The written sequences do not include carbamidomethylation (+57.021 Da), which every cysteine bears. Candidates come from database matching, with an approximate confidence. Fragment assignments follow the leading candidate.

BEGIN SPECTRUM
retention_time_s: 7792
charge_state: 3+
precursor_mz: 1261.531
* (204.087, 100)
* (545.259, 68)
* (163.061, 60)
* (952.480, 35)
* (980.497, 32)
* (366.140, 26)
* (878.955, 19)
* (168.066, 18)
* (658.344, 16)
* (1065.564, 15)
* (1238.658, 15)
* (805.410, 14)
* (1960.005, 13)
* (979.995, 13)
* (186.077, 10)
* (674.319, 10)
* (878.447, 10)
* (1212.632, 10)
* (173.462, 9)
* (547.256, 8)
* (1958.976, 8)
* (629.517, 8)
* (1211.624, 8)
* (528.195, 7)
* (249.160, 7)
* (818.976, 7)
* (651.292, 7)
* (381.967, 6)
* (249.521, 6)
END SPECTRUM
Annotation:
545.259,y5+
658.344,y6+ +L
805.410,y7+ +F
952.480,y8+ +F
1065.564,y9+ +I
674.319,b7-NH3+
249.160,a2+
168.066,HexNAc-2H2O
186.077,HexNAc-H2O
204.087,HexNAc
366.140,HexHexNAc
528.195,Hex2HexNAc
878.447,Y0++
979.995,Y1++
1958.976,Y1+
878.955,Y0++ isotope
Possible peptides:
1. YLGN(+2026.69)ATAIFFLPDEGK: 0.90
Modifications: an N-glycan of composition HexNAc2Hex10 on N4 | Chemical formula: C159H248N20O84 | Explained intensity: 67% | Organism: Homo sapiens | Observed mass: 3781.571 Da | Residues whose order the peaks leave open: Y1-A7, P12-K16

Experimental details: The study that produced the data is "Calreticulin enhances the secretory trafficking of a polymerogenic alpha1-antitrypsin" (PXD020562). The sample was sourced from Homo sapiens. Proteolysis: trypsin. Precursor fragmentation: HCD.